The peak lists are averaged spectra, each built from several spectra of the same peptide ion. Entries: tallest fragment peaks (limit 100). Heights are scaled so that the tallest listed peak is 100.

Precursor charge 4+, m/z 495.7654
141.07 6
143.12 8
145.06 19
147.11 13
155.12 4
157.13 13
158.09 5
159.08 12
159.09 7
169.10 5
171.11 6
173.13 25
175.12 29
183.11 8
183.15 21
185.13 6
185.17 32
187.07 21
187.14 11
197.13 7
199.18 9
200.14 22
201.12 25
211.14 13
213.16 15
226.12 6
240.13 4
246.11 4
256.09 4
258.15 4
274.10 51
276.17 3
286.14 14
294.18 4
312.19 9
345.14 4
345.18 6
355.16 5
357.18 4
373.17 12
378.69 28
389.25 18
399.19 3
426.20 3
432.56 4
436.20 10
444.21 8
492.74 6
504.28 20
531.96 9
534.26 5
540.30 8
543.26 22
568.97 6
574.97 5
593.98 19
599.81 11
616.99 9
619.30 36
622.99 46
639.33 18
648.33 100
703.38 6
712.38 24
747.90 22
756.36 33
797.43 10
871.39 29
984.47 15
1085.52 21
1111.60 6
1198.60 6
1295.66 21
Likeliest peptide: ISGEVAKPLTLDHDDLTR
Match confidence: near certain, 99%
Chemical formula: C85H142N24O30
Calculated mass: 1979.0324 Da
Bond coverage: 17 of 17
Taxon: Escherichia coli
Stretches of unproven order: none
Matched peaks: internal VA-CO = 143.12 | internal SG = 145.06 | y1-NH3 = 158.09 | internal GE-CO = 159.08 | internal VA = 171.11 | a2 = 173.13 | y1 = 175.12 | b2-H2O = 183.11 | internal PL-CO = 183.15 | internal GE = 187.07 | internal AK = 200.14 | b2 = 201.12 | internal PL = 211.14 | b3-H2O = 240.13 | internal SGE-H2O = 256.09 | b3 = 258.15 | internal SGE = 274.10 | y2 = 276.17 | internal GEV = 286.14 | internal PLT-H2O = 294.18 | internal PLT = 312.19 | internal GEVA = 357.18 | internal SGEV = 373.17 | y6²⁺ = 378.69 | y3 = 389.25 | y11³⁺ = 432.56 | y7²⁺ = 436.20 | y8²⁺ = 492.74 | y4 = 504.28 | y14³⁺ = 531.96 | y9-H2O²⁺ = 534.26 | internal PLTLD = 540.30 | y9²⁺ = 543.26 | b16³⁺ = 568.97 | y15³⁺ = 574.97 | y16³⁺ = 593.98 | y10²⁺ = 599.81 | y5 = 619.30 | y17³⁺ = 622.99 | y11-H2O²⁺ = 639.33 | y11²⁺ = 648.33 | y12-H2O²⁺ = 703.38 | y12²⁺ = 712.38 | y13²⁺ = 747.90 | y6 = 756.36 | y14²⁺ = 797.43 | y7 = 871.39 | y8 = 984.47 | y9 = 1085.52 | y10 = 1198.60 | y11 = 1295.66

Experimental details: The sample derives from Escherichia coli. Precursor fragmentation: HCD.